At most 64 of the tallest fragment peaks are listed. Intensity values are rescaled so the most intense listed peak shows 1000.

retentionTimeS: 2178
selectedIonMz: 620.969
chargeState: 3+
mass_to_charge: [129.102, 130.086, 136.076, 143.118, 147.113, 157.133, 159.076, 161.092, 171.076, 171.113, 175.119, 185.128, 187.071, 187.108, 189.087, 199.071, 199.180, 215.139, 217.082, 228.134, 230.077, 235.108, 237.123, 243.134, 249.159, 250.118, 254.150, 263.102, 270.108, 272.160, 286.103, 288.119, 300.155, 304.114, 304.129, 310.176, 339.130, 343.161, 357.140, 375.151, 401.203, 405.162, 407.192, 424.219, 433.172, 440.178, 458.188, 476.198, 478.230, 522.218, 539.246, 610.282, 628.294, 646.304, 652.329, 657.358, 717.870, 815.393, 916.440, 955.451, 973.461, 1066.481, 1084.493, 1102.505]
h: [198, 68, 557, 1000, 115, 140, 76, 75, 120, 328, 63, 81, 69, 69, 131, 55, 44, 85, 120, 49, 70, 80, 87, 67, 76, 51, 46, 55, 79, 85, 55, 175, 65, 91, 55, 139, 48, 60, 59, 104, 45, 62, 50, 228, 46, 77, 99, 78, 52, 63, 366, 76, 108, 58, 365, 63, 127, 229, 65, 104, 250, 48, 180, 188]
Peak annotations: 147.113 y1, 310.176 y2, 424.219 y3, 539.246 y4, 652.329 y5, 815.393 y6, 916.440 y7, 973.461 y8, 1102.505 y9, 171.113 b2, 272.160 b3, 646.304 b7, 129.102 y1-H2O, 130.086 y1-NH3, 407.192 y3-NH3, 522.218 y4-NH3, 955.451 y8-H2O, 478.230 y8-H2O++, 1084.493 y9-H2O, 254.150 b3-H2O, 628.294 b7-H2O, 143.118 a2, 157.133 internal-AI-CO, 159.076 internal-GT, 161.092 internal-TS-CO, 171.076 internal-TS-H2O, 185.128 internal-AI, 187.071 internal-DA, 189.087 internal-TS, 199.071 internal-TD-H2O, 215.139 internal-IT, 217.082 internal-TD, 230.077 internal-DN, 243.134 internal-IE, 270.108 internal-TDA-H2O, 286.103 internal-STD-H2O, 288.119 internal-TDA, 300.155 internal-DAI, 304.114 internal-STD, 343.161 internal-LDN, 375.151 internal-STDA, 401.203 internal-TDAI, 405.162 internal-TSTD, 136.076 imm Y
Best match: GITSTDAIEGTYLDNYK (confidence 99%)
Modifications: none | Elemental formula: C81H125N19O31 | Theoretical neutral mass: 1859.8789 Da | Share of listed intensity explained: 83% | Protein match: ABC transporter, solute-binding protein (RIL182_01586, C7G847) | Organism: Roseburia intestinalis | Observed mass: 1859.885 Da | Order not shown by the fragments: G1-I2, S4-A7

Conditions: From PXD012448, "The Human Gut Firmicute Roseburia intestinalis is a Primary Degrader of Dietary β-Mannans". Organism of origin: Roseburia intestinalis L1-82. The study asks how the gut Firmicute Roseburia intestinalis degrades dietary β-mannans. Cultures grown on YCFA with glucose or acetylated galactoglucomannan (AcGGM) as sole carbon source were compared by label-free proteomics of gel-fractionated proteins. Sample conditions: strain: L1-82; genome: PRJNA30005; medium: YCFA with 0.5% glucose; time: mid-exponential phase. Digestion enzyme: trypsin. How were the spectra acquired? On Q Exactive, using HCD.